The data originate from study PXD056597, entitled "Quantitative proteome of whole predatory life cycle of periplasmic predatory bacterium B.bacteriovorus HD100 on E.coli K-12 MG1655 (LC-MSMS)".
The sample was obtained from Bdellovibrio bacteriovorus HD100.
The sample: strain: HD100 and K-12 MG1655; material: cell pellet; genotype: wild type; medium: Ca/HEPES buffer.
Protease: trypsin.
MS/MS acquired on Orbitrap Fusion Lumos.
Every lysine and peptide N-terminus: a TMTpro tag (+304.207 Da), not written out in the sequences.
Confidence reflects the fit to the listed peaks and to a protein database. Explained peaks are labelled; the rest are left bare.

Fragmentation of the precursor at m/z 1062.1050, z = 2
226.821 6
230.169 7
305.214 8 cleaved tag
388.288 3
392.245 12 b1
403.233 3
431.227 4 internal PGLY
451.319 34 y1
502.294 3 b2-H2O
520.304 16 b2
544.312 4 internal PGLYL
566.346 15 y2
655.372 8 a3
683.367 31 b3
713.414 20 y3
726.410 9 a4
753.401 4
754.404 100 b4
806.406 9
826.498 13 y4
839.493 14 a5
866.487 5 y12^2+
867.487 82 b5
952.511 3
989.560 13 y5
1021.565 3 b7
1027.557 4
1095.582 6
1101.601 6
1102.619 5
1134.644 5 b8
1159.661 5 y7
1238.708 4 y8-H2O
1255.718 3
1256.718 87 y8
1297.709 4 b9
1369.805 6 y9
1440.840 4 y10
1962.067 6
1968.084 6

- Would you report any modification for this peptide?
  Modifications to report: none.

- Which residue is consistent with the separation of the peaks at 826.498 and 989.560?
  The spacing comes out at 163.062. That corresponds to tyrosine (Y), residue mass 163.063.

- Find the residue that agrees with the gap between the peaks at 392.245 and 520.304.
  With a residue mass of 128.059, glutamine (Q) matches the gap of 128.059.

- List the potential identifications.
  SQYAIPGLYLFDK
Confidence in the match: very high, 99%

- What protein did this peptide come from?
  Glucose-1-phosphate thymidylyltransferase (rfbA, Q6MLY3), residues 171 to 183.